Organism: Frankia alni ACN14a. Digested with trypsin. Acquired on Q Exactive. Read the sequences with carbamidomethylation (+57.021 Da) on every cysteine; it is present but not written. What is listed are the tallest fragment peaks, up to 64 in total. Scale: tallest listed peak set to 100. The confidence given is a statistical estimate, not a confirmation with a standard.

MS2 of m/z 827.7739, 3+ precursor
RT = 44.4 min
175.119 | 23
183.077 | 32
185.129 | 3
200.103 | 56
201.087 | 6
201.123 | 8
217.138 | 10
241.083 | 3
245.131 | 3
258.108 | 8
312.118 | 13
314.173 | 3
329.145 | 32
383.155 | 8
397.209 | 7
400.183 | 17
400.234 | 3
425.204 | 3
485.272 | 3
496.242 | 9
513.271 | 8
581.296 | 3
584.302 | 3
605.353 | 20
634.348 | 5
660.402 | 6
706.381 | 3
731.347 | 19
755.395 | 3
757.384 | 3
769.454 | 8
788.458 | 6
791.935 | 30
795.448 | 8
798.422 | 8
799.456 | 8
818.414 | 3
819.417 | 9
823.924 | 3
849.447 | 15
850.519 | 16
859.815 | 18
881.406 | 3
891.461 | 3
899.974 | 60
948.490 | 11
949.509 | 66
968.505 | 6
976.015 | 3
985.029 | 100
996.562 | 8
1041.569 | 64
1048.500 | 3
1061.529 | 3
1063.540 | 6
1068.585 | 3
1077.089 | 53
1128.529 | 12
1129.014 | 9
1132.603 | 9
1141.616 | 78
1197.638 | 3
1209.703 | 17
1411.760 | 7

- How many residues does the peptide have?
  The peptide has 23 residues.

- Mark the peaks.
  175.12 is y1 +R, 660.40 is y6, 788.46 is y7 +Q, 996.56 is y9 +AH, 634.35 is y11^2 +RD, 791.94 is y14^2 +TTL, 849.45 is y15^2 +D, 899.97 is y16^2 +T, 949.51 is y17^2 +V, 985.03 is y18^2 +A, 1041.57 is y19^2 +L, 1077.09 is y20^2 +A, 1141.62 is y21^2 +E, 200.10 is b2 +AQ, 329.15 is b3 +E, 400.18 is b4 +A, 513.27 is b5 +L, 584.30 is b6 +A, 891.46 is y16-NH3^2, 976.02 is y18-H2O^2, 1068.59 is y20-NH3^2, 1132.60 is y21-H2O^2, 183.08 is b2-NH3, 312.12 is b3-NH3, 383.16 is b4-NH3, 496.24 is b5-NH3, 485.27 is a5, 185.13 is internal AL, 201.09 is internal EA, 201.12 is internal VT, 258.11 is internal QE, 314.17 is internal EAL

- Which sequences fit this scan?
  {"AQEALAVTDTTLRDAHQSLLATR": 0.99}

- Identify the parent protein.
  Pyruvate carboxylase (FRAAL0680, Q0RSV0), residues 564 to 586.